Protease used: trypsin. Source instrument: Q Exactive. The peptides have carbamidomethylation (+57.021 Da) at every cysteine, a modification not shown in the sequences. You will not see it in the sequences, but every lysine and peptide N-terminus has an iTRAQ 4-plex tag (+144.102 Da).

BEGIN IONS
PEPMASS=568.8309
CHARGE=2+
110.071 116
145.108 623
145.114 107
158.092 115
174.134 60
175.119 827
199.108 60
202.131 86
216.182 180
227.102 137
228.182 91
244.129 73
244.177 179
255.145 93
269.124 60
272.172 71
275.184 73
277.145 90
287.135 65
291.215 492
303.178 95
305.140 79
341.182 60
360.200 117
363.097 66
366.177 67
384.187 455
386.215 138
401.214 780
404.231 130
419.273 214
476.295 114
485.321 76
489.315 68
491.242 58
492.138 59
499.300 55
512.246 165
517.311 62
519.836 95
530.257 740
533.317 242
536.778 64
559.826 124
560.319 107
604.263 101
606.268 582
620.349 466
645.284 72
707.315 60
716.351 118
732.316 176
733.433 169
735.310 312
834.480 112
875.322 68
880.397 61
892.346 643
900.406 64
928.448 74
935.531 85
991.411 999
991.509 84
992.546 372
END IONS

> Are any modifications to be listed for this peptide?
No modifications to list.

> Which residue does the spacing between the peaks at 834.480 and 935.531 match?
Gap of 101.051 observed, consistent with residue mass 101.048 for threonine (T).

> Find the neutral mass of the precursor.
From (m/z − 1.00728) × 2 we get 1135.647 Da.

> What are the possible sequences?
1. GTTLSGGQK	very strong, 99%

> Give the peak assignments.
m/z 145.108: cleaved tag
m/z 291.215: y1
m/z 620.349: y5
m/z 533.317: y4
m/z 419.273: y2
m/z 733.433: y6
m/z 386.215: b3-H2O
m/z 404.231: b3
m/z 559.826: p-H2O++
m/z 476.295: y3
m/z 834.480: y7
m/z 560.319: p-NH3++
m/z 303.178: b2
m/z 202.131: b1
m/z 935.531: y8
m/z 275.184: a2
m/z 489.315: a4
m/z 517.311: b4
m/z 174.134: a1
m/z 499.300: b4-H2O

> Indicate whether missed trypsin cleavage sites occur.
No, none.

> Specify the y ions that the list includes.
y1, y2, y3, y4, y5, y6, y7 and y8.

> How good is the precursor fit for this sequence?
The deviation from the calculated m/z of 568.8293 is +2.8 ppm.